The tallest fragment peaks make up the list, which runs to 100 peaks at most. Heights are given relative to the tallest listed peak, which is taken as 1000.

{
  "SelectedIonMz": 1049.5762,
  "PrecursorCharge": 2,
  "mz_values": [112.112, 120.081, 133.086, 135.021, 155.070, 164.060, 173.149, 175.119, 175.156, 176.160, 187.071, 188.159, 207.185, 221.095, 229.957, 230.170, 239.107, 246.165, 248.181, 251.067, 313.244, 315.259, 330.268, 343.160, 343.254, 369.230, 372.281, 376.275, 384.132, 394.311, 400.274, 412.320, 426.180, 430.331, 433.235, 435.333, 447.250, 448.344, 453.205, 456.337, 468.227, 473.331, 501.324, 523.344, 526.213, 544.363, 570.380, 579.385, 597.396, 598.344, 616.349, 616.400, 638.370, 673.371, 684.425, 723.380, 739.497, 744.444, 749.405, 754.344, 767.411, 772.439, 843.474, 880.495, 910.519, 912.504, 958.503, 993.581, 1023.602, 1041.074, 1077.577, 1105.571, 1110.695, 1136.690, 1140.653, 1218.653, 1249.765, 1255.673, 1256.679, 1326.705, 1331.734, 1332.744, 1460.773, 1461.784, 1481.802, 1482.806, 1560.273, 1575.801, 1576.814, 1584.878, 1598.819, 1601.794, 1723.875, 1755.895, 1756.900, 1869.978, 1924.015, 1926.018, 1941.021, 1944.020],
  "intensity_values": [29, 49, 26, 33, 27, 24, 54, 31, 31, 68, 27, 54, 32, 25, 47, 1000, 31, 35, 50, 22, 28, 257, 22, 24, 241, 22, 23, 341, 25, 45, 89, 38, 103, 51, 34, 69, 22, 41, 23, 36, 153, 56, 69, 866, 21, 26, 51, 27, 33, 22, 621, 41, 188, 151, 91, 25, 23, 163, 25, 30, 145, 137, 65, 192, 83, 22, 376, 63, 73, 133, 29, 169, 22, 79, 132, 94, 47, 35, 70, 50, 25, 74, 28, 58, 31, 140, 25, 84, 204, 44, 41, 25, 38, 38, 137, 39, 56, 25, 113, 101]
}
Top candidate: [TMT6plex]-IGTDGVADFILEDFK[TMT6plex]
Confidence: high, 99%
Not ruled out: none
Modified residues: a TMT 6/10/11-plex tag on the N-terminus and a TMT 6/10/11-plex tag on K15 | Cleavages seen: 14 of 14 | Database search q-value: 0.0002 | Measured neutral mass: 2097.138 Da
Explained peaks: 376.275 [y1 +K[TMT6plex]], 523.344 [y2 +F], 638.370 [y3 +D], 767.411 [y4 +E], 880.495 [y5 +L], 993.581 [y6 +I], 1140.653 [y7 +F], 1255.673 [y8 +D], 1326.705 [y9 +A], 1482.806 [y11 +GV], 1755.895 [y14 +GTD], 343.254 [b1 +[TMT6plex]-I], 400.274 [b2 +G], 501.324 [b3 +T], 616.349 [b4 +D], 673.371 [b5 +G], 772.439 [b6 +V], 843.474 [b7 +A], 958.503 [b8 +D], 1105.571 [b9 +F], 1218.653 [b10 +I], 1331.734 [b11 +L], 1460.773 [b12 +E], 1575.801 [b13 +D], 749.405 [y4-H2O], 598.344 [b4-H2O], 315.259 [a1], 372.281 [a2], 473.331 [a3], 744.444 [a6], 1077.577 [a9], 187.071 [AD internal], 343.160 [DGVA internal], 120.081 [imm(F)], 230.170 [tag ion]

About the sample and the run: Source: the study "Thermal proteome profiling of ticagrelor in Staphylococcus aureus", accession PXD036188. Organism: Staphylococcus aureus. Cells or lysate treated with ticagrelor doses, heated across a temperature range; soluble protein collected, processed by modified SP3, trypsin-digested, TMT-labelled, analysed by shotgun LC-MS/MS on a Q Exactive Orbitrap. Recorded for this sample: tmt mix: ticagrelor doses and temperatures (2D thermal proteome profiling). enzyme=trypsin. The data come from Q Exactive.